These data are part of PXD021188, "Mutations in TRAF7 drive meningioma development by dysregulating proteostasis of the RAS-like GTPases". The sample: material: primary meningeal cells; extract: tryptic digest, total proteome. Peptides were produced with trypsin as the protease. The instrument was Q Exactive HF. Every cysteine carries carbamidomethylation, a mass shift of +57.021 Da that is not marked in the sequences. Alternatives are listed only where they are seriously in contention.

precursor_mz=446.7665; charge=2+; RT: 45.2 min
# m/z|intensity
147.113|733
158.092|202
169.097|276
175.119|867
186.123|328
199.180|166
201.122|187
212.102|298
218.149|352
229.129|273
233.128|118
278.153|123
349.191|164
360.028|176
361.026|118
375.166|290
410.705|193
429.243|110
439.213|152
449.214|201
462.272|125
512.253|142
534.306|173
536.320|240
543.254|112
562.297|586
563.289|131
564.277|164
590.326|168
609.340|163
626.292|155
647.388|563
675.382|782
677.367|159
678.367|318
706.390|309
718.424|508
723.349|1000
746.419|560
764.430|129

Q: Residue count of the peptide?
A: Peptide length = 7 residues.

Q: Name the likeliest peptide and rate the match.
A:
1. YRELLAK (confidence 0.95)

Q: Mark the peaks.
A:
mz,ion
675.382,b5
147.113,y1
562.297,b4
647.388,a5
746.419,b6
718.424,a6
218.149,y2
449.214,b3
201.122,y2-17
534.306,a4

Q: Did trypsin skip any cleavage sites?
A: 1 skipped, after R2.

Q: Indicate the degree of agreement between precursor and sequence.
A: Using the theoretical m/z of 446.7662, one obtains an error of +0.7 ppm.

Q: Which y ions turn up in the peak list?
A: y1 and y2.

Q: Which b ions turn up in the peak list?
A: b3, b4, b5 and b6.